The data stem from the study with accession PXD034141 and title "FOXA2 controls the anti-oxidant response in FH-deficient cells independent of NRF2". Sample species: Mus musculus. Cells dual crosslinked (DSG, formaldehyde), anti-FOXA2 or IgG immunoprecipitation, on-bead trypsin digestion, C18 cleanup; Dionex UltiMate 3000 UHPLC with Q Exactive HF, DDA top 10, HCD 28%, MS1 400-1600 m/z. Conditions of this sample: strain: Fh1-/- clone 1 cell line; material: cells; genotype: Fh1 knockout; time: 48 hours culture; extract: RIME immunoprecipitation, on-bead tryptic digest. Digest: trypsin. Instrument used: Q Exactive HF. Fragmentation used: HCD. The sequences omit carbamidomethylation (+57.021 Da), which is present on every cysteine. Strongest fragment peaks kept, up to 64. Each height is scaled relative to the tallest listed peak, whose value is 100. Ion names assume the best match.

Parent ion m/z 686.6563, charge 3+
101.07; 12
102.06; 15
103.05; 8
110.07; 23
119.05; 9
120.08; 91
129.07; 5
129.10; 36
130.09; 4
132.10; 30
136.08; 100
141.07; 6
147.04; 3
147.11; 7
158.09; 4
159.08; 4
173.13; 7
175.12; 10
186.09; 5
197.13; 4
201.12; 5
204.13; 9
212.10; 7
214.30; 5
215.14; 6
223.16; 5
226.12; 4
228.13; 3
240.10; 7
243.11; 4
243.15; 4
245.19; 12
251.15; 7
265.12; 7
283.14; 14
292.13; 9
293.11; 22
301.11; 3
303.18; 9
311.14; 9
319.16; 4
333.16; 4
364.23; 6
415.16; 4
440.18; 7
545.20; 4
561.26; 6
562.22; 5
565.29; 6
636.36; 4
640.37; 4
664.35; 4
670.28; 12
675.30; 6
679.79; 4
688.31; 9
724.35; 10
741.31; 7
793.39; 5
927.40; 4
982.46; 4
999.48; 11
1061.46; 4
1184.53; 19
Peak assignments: [(132.10, "y(1) +L"), (245.19, "y(2) +I"), (301.11, "b(3) +ADN"), (415.16, "b(4) +N"), (562.22, "b(5) +F"), (1061.46, "b(9)"), (545.20, "b(5)-17"), (159.08, "a(2)"), (333.16, "internal NAF"), (440.18, "internal FYE"), (101.07, "imm(Q)"), (102.06, "imm(E)"), (120.08, "imm(F)"), (136.08, "imm(Y)")]
Suggested sequence: ADNNFNKEQQNAFYEIL
Conf.: very likely, 85%
Modified residues: none; Chemical formula: C91H132N24O31; Monoisotopic mass: 2056.9490 Da; Precursor error: -1.0 ppm; Matched intensity: 43%; Bonds covered: 6 of 16; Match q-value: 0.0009; Protein: Immunoglobulin G-binding protein A (spa, P38507); Protein positions: 154-170; Precursor neutral mass: 2056.947 Da; Specificity: one end was not made by the enzyme